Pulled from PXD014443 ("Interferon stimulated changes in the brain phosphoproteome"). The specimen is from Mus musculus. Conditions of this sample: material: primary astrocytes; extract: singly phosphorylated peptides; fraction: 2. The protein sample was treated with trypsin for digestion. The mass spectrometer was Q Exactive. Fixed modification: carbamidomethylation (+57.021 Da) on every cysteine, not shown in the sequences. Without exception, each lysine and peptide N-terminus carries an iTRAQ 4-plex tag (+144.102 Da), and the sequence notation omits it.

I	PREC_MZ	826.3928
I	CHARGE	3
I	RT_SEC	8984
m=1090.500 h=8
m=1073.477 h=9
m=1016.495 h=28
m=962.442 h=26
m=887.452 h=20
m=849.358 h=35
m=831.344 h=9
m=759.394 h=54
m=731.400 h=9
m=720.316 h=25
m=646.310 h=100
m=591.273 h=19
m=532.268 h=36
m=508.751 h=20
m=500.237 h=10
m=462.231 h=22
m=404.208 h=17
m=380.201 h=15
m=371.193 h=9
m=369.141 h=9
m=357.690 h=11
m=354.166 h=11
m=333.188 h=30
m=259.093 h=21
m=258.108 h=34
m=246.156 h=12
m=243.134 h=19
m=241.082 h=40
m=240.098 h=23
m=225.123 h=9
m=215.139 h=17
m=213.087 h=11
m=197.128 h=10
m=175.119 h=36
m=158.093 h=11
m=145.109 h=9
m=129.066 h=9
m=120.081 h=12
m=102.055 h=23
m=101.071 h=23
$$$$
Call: MQQNIQELEEQLEEEESAR
Probability: 99%
Formula: C98[13C]3H165N28[15N]O41S | Bonds covered: 15 of 18 | Protein: Myosin-9 (Myh9, Q8VDD5) | Stretches of unproven order: M1-Q2, L8-E10
Annotation:
| m/z | ion |
|---|---|
| 175.12 | y1 |
| 246.16 | y2 |
| 333.19 | y3 |
| 462.23 | y4 |
| 591.27 | y5 |
| 720.32 | y6 |
| 849.36 | y7 |
| 962.44 | y8 |
| 1090.50 | y9 |
| 404.21 | b2 |
| 532.27 | b3 |
| 646.31 | b4 |
| 759.39 | b5 |
| 887.45 | b6 |
| 1016.50 | b7 |
| 158.09 | y1-NH3 |
| 831.34 | y7-H2O |
| 1073.48 | y9-NH3 |
| 731.40 | a5 |
| 215.14 | EL-CO internal |
| 225.12 | EL-H2O internal |
| 240.10 | QE-H2O internal |
| 241.08 | EE-H2O internal |
| 243.13 | EL internal |
| 258.11 | QE internal |
| 259.09 | EE internal |
| 371.19 | IQE internal |
| 500.24 | QELE internal |
| 101.07 | Imm-Q |
| 102.06 | Imm-E |
| 145.11 | intact tag |